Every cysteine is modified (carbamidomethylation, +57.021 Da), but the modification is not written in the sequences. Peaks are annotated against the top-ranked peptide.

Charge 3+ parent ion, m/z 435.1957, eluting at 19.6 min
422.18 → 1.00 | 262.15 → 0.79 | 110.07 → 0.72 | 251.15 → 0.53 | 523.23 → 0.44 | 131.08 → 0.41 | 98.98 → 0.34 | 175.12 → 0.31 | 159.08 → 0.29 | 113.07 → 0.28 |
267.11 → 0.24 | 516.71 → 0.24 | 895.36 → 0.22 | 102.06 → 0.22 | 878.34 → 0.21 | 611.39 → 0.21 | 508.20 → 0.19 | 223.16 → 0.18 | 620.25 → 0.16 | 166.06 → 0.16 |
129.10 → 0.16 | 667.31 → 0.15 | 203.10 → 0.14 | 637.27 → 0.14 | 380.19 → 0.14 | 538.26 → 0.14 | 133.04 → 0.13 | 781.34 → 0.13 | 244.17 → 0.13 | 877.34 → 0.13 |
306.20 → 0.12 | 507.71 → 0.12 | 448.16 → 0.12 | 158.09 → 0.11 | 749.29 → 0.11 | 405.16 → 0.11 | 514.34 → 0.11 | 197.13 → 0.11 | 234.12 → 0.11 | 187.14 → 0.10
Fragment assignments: 102.06: immonium E, 110.07: immonium H, 131.08: a2, 133.04: immonium C(cam), 158.09: y1-17, 159.08: b2, 175.12: y1, 223.16: internal LH-28, 244.17: a3, 251.15: internal LH, 262.15: y2, 267.11: internal HE, 380.19: internal LHE, 405.16: y3-17, 422.18: y3, 507.71: y8-18^2, 508.20: y8-17^2, 516.71: y8^2, 523.23: y4, 538.26: b5, 620.25: y5-17, 637.27: y5, 667.31: b6, 749.29: y6-17, 781.34: b7, 877.34: y7-18, 878.34: y7-17, 895.36: y7
Sequence: GTLHEENTCSR
Estimated confidence: near certain, 99%
Modifications: only the fixed ones
Molecular formula: C50H82N18O21S
Cleavages seen: 9 of 10
Protein match: Integrin beta-3 (Itgb3, O54890)
Taxon: Mus musculus
Residues the ladder does not order: G1-T2

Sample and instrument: The biological material was derived from Mus musculus. Experimental condition: material: inferior vena cava tissue; time: postoperative day 7. Proteins were digested with trypsin. The instrument was Q Exactive HF.